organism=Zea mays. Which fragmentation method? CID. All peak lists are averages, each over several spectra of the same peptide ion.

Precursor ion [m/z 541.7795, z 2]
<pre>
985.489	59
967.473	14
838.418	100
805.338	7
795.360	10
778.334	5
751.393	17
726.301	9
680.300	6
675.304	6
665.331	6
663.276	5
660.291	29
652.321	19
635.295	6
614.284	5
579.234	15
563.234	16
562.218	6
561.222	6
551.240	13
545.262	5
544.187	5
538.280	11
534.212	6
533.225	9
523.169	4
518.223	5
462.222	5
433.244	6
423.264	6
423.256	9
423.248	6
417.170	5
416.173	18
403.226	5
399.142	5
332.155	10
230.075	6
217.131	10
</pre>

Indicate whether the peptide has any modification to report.
Negative.

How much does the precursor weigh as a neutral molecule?
Take the m/z, subtract 1.00728, multiply what remains by 2, and you get 1081.544 Da.

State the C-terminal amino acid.
Lysine, symbol K.

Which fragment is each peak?
a2 217.131, internal ND 230.075, b3 332.155, internal SVND 416.173, internal SVND iso1 417.170, y3 423.256, y4 538.280, b5 545.262, y5-NH3 635.295, y5 652.321, b6 660.291, y6 751.393, b7-H2O 805.338, y7 838.418, y8-H2O 967.473, y8 985.489

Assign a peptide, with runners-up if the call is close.
1) PFSVNDYIK: 99%

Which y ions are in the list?
y3, y4, y5, y6, y7 and y8.

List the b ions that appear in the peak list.
b3, b5 and b6.